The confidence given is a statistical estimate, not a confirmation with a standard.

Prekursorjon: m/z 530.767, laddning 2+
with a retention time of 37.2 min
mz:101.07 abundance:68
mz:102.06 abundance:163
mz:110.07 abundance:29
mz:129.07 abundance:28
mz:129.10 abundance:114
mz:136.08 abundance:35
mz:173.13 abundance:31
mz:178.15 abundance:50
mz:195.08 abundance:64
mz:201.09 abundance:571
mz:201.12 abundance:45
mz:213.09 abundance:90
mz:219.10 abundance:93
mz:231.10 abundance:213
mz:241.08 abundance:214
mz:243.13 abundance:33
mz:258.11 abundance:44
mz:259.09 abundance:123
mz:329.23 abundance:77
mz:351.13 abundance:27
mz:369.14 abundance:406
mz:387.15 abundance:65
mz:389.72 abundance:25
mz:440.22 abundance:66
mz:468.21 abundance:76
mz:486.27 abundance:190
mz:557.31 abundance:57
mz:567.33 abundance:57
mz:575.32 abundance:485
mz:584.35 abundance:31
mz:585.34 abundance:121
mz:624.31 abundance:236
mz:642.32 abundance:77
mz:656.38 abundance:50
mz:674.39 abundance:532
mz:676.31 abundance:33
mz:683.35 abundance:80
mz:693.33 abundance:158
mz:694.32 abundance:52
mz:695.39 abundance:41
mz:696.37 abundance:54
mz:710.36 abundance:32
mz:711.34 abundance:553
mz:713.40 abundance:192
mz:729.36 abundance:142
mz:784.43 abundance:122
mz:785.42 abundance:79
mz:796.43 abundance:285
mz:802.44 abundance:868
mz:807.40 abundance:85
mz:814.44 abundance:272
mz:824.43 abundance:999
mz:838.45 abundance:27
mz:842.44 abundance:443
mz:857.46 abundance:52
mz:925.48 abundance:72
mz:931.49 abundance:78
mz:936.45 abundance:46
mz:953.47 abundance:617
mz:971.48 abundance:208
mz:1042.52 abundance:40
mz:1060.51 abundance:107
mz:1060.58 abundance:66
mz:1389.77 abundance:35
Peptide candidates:
1) EEQVRSLEA	0.99
PTMs: none
Elemental formula: C43H73N13O18
Calculated monoisotopic mass: 1059.5197 Da
Protein match: Transcription factor AP-4 (TFAP4, Q01664)
Residues: 173-181
Organism: Homo sapiens
Precursor neutral mass: 1059.519 Da
Fragment annotation:
Q immonium	101.07
a1	102.06
internal SL-CO	173.13
y2-H2O	201.09
internal SL	201.12
y2	219.10
a2	231.10
b2-H2O	241.08
internal LE	243.13
internal EQ	258.11
b2	259.09
b3-H2O	369.14
b3	387.15
b4-H2O	468.21
internal RSLE	486.27
y5-H2O	557.31
y5	575.32
b5-H2O	624.31
b5	642.32
y6-H2O	656.38
y6	674.39
b6-H2O	711.34
b6	729.36
y7-H2O	784.43
y7-NH3	785.42
y7	802.44
a7	814.44
b7-H2O	824.43
b7	842.44
y8	931.49
b8-H2O	953.47
b8	971.48

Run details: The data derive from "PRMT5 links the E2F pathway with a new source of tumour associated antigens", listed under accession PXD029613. This sample is of Homo sapiens origin. Conditions of this sample: strain: HCT116; material: colon cancer cells. Sample preparation did not include digestion with a protease. The instrument used was Orbitrap Fusion Lumos.